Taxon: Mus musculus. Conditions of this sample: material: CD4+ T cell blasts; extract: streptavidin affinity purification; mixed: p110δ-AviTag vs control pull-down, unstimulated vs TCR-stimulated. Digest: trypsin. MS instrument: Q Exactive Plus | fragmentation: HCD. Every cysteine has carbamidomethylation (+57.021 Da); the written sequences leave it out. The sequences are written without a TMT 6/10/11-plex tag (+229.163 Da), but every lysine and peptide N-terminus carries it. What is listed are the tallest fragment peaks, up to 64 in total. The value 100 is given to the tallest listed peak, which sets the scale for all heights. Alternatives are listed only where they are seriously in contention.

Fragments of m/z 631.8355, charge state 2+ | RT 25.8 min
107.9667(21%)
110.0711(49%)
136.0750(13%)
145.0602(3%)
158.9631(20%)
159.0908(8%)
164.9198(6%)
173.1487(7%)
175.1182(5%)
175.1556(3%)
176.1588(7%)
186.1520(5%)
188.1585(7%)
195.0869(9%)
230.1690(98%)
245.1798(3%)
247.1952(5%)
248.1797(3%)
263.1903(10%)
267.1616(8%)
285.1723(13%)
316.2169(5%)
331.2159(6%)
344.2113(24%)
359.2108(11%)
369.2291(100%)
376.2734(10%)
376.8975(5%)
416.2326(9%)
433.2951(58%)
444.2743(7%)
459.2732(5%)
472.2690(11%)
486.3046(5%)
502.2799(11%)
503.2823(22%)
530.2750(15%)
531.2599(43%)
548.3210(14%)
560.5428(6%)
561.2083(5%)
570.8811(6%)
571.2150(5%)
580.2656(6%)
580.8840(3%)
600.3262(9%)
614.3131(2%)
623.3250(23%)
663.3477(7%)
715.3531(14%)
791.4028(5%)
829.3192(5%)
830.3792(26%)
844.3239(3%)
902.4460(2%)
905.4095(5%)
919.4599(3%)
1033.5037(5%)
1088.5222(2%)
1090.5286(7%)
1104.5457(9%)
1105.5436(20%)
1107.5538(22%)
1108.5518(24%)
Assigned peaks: y1 +K at 376.2734, y2 +G at 433.2951, y3 +D at 548.3210, y4 +D at 663.3477, y5 +Q at 791.4028, y6 +Q at 919.4599, b1 +N at 344.2113, b2 +Q at 472.2690, b3 +Q at 600.3262, b4 +D at 715.3531, b5 +D at 830.3792, a1 at 316.2169, a2 at 444.2743, p-17^2+ at 623.3250, whole tag at 230.1690
Likeliest peptide: NQQDDGK (99%)
Molecular formula: C46[13C]8H89N13[15N]2O19
Precursor error: -8.2 ppm
Backbone bonds with an ion: 6 of 6
Protein's organism: Mus musculus